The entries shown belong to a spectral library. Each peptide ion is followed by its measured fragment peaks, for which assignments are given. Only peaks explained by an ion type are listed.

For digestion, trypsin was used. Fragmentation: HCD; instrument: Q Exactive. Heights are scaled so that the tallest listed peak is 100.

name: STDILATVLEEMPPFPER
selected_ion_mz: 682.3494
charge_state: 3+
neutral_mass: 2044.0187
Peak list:
102.056/21 (E immonium)
104.053/26 (M immonium)
120.081/37 (F immonium)
175.119/13 (y1)
189.087/7 (b2)
201.123/13 (int(TV))
215.139/9 (int(LE-CO))
229.119/8 (int(DI))
243.133/13 (int(LE))
304.116/12 (b3)
323.174/7 (y5++)
371.698/58 (y6++)
401.215/15 (y3)
417.199/7 (b4)
645.335/32 (y5)
684.353/8 (b7-H2O)
742.390/100 (y6)
783.424/11 (b8-H2O)
873.426/14 (y7)
979.483/14 (y17++)
1002.469/9 (y8)
1131.531/12 (y9)
1244.590/7 (y10)
END
Chance of being right: 99%